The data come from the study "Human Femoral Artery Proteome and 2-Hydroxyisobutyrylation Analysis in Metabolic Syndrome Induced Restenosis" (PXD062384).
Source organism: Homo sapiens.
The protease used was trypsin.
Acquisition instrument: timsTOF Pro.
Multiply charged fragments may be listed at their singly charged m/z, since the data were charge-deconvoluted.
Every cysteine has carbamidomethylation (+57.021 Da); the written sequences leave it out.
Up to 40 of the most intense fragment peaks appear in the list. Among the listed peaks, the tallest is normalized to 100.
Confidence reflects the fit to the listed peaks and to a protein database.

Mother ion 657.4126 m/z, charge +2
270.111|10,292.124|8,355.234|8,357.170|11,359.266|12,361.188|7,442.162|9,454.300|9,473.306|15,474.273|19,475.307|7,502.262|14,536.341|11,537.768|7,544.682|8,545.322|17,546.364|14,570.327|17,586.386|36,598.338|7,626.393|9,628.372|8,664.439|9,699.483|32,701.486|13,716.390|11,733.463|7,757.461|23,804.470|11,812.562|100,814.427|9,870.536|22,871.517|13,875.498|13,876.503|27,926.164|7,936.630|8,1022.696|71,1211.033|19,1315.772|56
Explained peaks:
m/z 359.266: y3
m/z 473.306: y4
m/z 586.386: y5
m/z 699.483: y6
m/z 812.562: y7
m/z 1022.696: y9
m/z 292.124: b3
m/z 502.262: b5
m/z 546.364: y10-18^2
m/z 474.273: a5
m/z 454.300: internal IILN
m/z 664.439: internal PIIILN
Peptide: FGSPIIILNLVK (99%)
Modified residues: none
Formula: C64H108N14O15
Matched intensity: 48%
Order taken from the database: F1-S3, P4-I5, L10-K12